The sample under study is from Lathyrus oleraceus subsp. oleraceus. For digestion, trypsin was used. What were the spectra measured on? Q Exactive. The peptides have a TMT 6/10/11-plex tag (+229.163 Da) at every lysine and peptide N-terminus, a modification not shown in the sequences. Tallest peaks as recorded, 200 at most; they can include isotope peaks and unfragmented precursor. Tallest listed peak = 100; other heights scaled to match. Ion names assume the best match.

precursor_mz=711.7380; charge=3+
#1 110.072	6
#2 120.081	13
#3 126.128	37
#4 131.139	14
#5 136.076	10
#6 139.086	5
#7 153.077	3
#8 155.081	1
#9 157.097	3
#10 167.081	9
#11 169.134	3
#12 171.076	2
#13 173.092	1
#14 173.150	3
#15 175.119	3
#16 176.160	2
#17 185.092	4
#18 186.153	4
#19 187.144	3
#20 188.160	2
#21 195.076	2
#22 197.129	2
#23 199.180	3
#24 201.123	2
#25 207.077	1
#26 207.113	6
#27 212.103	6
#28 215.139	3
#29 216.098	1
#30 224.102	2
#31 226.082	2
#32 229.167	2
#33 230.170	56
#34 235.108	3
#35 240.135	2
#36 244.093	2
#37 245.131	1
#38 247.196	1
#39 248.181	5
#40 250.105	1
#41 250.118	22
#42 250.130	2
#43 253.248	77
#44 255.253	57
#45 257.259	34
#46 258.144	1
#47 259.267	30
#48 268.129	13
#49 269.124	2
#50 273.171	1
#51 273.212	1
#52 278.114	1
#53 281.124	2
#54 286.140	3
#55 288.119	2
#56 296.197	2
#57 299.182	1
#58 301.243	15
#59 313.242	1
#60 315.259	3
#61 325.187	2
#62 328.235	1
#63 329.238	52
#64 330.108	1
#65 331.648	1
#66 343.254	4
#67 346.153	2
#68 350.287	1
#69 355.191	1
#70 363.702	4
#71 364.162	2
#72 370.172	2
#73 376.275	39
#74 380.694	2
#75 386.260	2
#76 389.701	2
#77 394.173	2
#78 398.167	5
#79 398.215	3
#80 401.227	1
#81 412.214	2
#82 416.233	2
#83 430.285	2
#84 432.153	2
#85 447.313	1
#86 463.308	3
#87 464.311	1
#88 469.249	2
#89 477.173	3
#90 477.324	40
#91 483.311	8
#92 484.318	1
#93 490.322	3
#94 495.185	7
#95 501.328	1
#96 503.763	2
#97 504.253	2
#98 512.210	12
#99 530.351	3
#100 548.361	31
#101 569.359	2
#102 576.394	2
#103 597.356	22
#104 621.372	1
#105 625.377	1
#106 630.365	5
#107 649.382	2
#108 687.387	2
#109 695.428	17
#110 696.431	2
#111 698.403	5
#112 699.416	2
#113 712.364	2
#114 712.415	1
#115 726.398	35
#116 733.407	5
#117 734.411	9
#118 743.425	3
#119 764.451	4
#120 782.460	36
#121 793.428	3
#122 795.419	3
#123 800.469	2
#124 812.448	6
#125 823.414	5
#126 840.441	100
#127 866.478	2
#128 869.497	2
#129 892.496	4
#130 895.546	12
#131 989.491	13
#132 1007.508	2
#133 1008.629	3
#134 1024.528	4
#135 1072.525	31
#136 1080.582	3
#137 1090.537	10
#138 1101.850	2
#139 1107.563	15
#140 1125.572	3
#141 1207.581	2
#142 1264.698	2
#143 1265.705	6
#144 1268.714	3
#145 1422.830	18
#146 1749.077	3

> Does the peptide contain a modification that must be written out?
No modifications to list.

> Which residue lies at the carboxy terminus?
It is lysine (K).

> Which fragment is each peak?
376.28	y1 +K
477.32	y2 +T
548.36	y3 +A
695.43	y4 +F
782.46	y5 +S
895.55	y6 +I
1008.63	y7 +L
329.24	b1 +V
483.31	b3 +PG
597.36	b4 +N
726.40	b5 +E
840.44	b6 +N
1024.53	b8 +PS
1125.57	b9 +T
530.35	y3-18
764.45	y5-18
823.41	b6-17
1007.51	b8-17
1107.56	b9-18
301.24	a1
569.36	a4
698.40	a5
812.45	a6
155.08	internal PG
157.10	internal PS-28
167.08	internal PS-18
173.09	internal AT
185.09	internal PS
187.14	internal TL-28
197.13	internal TL-18
201.12	internal IS
207.11	internal SF-28
212.10	internal NP
215.14	internal TL
216.10	internal NE-28
226.08	internal NE-18
235.11	internal SF
244.09	internal NE
268.13	internal PST-18
269.12	internal PGN
286.14	internal PST
398.17	internal PGNE
512.21	internal PGNEN
120.08	immonium F
230.17	intact tag
126.13	reporter ion
131.14	reporter ion
484.32	b3 isotope
696.43	y4 isotope

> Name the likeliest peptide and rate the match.
VPGNENPSTLISFATK
Est. probability: 99%

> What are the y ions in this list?
y1, y2, y3, y4, y5, y6 and y7.

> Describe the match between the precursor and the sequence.
Calculation gives m/z 711.7367, hence an error of +1.8 ppm.

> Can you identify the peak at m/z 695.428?
mz=695.428; ion=y4; description=the last 4 residues (FATK), charge 1+